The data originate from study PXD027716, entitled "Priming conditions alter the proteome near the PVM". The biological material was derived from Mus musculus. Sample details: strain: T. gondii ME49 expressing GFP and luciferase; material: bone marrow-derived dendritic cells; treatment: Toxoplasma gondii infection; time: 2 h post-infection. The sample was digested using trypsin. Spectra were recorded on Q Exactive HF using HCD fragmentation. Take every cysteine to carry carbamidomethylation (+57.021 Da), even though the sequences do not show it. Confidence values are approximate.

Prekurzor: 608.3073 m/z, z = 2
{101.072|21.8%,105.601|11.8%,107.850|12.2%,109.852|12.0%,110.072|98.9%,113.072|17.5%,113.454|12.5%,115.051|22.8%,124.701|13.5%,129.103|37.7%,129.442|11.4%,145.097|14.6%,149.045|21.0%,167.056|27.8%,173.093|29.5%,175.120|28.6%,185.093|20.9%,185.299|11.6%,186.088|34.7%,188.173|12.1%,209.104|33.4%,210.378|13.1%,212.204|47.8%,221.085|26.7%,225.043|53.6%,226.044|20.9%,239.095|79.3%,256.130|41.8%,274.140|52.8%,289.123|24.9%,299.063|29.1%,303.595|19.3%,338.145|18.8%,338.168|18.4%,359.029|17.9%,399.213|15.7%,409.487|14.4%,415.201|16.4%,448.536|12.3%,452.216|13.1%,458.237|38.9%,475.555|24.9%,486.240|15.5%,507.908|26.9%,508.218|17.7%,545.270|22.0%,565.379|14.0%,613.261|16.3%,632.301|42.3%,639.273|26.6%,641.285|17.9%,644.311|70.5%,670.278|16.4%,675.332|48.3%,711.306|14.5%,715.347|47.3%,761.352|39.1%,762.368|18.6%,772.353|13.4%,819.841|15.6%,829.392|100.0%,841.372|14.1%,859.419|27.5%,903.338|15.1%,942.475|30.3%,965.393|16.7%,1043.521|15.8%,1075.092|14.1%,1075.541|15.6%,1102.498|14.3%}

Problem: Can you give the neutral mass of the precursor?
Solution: 1214.600 Da. Working: subtract the proton mass 1.00728 from the m/z, then multiply by 2.

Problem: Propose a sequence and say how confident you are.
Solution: TATINASASHSR (99%)

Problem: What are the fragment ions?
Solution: 110.072 [imm H], 145.097 [a2], 173.093 [b2], 175.120 [y1], 256.130 [b3-H2O], 274.140 [b3], 399.213 [y3], 415.201 [y8²⁺], 486.240 [y4], 644.311 [y6], 715.347 [y7], 829.392 [y8], 942.475 [y9], 1043.521 [y10]

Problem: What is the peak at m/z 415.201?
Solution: The identity of the m/z 415.201 peak is y8²⁺: the last 8 residues (NASASHSR), charge 2+.

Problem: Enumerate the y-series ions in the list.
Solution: y1, y3, y4, y6, y7, y8, y9 and y10.

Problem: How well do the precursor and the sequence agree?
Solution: Computed m/z 608.3075, giving -0.3 ppm error.

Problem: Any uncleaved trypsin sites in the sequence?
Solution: No site was missed.